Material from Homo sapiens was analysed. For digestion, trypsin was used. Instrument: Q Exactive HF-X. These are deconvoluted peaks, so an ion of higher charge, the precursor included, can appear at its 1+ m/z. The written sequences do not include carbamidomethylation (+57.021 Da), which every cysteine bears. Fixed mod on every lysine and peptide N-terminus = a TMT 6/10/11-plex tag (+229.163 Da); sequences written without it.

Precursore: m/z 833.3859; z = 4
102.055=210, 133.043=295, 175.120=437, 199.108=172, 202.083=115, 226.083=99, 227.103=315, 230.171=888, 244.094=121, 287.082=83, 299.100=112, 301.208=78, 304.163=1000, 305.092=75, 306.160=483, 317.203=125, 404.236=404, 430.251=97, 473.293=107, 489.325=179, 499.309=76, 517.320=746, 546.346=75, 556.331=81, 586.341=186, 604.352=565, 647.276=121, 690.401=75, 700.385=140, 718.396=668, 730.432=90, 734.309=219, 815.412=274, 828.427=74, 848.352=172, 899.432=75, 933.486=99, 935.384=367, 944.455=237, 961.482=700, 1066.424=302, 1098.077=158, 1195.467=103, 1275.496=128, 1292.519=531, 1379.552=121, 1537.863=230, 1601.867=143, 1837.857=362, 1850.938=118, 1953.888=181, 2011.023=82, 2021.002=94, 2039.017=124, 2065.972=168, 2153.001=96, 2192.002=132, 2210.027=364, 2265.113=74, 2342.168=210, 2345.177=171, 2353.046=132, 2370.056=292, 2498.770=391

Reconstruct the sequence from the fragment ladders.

The precursor ion at m/z 833.3859 carries charge 4+, so its neutral mass is 3329.514 Da.

Start at 19.018 (water plus a proton) and follow the y series from the C-terminus:
y1 175.120: +156.102 = R
y2 304.163: +129.043 = E
y? 647.276: +343.113 = a gap, not read here
y? 734.309: +87.033 = S
y? 848.352: +114.043 = N
y? 935.384: +87.032 = S
y? 1066.424: +131.040 = M
y? 1195.467: +129.043 = E
y? 1292.519: +97.052 = P
y? 1379.552: +87.033 = S
y? 1837.857: +458.305 = a gap, perhaps K(+229.16) + T
y? 2065.972: +228.115 = a gap, perhaps D + L/I, or E + V
y? 2153.001: +87.029 = S
y? 2210.027: +57.026 = G
y? 2370.056: +160.029 = C(+57.02)
From the final y ion to the full peptide (MH+): 960.47 = a gap, not read here

The b-ion series, read from the N-terminus, with a start of 1.007 (one proton):
b1 317.203: +316.196 = S with the terminal +229.16
b2 404.236: +87.033 = S
b3 517.320: +113.084 = L/I
b4 604.352: +87.032 = S
b5 718.396: +114.044 = N
b7 961.482: +243.086 = a gap, perhaps D + Q, or E + N, or G + W
b? 1850.938: +889.456 = a gap, not read here
b? 2039.017: +188.079 = a gap, perhaps G + M, or S + T
b? 2265.113: +226.096 = a gap, perhaps E + P

b 1850.938 plus y 1837.857 differs from the neutral mass plus two protons by 357.27 = K(+229.16)
b 1850.938 plus y 1379.552 differs from the neutral mass plus two protons by 101.04 = T

Reading, N- to C-terminus: SSLSN[gap 243.086]CGS[gap 228.115]KTSPEMSNS[gap 343.113]ER (unresolved stretches are given as masses). L stands for leucine or isoleucine, which have the same mass.

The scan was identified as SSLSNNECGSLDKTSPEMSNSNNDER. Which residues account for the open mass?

The gap of 243.086 is NE, calculated 243.086.
The gap of 228.115 is LD, calculated 228.111.
The gap of 343.113 is NND, calculated 343.113.
Its calculated mass is 3329.514 Da, and the precursor gives 3329.514.

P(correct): 0.99
Explained peaks:
304.163	y2
230.171	cleaved tag
517.320	b3
961.482	b7
718.396	b5
604.352	b4
1292.519	y11
175.120	y1
404.236	b2
935.384	y8
2210.027	y18
1837.857	y14
227.103	PE internal
1066.424	y9
133.043	Imm-C(cam)
2370.056	y19
815.412	b6-NH3
944.455	b7-NH3
734.309	y6
102.055	Imm-E
586.341	b4-H2O
489.325	a3
199.108	PE-CO internal
848.352	y7
2065.972	y16
700.385	b5-H2O
2353.046	y19-NH3
2192.002	y18-H2O
1275.496	y11-NH3
317.203	b1
2039.017	b15
244.094	NE internal
1379.552	y12
647.276	y5
1850.938	b13
202.083	SN internal
473.293	DK internal
1195.467	y10
933.486	a7
226.083	NE-H2O internal
2153.001	y17
2021.002	b15-H2O
287.082	CGS-H2O internal
2011.023	a15
499.309	b3-H2O
690.401	a5
305.092	CGS internal
546.346	KTS internal
2265.113	b17